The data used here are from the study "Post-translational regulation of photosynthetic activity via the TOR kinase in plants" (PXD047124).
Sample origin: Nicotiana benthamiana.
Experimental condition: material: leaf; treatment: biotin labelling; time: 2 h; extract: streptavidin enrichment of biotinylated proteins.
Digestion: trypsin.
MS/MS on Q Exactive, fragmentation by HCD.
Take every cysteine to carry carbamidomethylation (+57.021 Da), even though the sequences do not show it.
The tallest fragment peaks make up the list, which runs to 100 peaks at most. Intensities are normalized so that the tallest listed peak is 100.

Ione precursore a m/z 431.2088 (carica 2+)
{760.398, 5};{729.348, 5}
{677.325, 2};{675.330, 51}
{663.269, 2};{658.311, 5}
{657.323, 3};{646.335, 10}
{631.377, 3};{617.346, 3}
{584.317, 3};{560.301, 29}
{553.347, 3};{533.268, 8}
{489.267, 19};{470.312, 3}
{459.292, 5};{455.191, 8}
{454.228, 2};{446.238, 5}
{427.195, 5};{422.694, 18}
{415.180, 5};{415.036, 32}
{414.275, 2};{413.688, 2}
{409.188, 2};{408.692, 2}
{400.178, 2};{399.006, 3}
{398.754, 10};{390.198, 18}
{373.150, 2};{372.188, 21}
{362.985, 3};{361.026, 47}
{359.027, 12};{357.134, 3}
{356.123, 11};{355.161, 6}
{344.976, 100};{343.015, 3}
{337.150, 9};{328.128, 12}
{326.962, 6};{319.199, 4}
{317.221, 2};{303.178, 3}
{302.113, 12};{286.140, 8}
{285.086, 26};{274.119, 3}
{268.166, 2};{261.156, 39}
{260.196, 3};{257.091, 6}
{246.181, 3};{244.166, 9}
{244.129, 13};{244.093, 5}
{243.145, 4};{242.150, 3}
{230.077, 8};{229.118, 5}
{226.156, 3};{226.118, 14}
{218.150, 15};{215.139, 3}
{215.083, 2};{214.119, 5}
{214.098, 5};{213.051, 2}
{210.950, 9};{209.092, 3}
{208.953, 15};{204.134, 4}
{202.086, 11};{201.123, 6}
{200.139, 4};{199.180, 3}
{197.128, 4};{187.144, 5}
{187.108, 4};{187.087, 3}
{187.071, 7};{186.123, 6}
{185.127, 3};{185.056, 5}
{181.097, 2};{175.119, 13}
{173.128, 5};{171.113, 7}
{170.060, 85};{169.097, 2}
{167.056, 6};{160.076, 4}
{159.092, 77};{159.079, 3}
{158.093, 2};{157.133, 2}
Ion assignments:
m/z 159.092: immonium W
m/z 243.145: y2-H2O
m/z 244.129: y2-NH3
m/z 261.156: y2
m/z 274.119: a2
m/z 286.140: DAV internal
m/z 302.113: b2
m/z 372.188: y3-H2O
m/z 373.150: b3
m/z 390.198: y3
m/z 415.180: DAVE internal
m/z 422.694: precursor-NH3^2+
m/z 489.267: y4
m/z 560.301: y5
m/z 657.323: y6-H2O
m/z 675.330: y6
Sequences that fit:
* WDAVENK, probability 0.99
Precursor error: +0.2 ppm
Intensity explained: 32%
Cleavages seen: 5 of 6
Measured neutral mass: 860.403 Da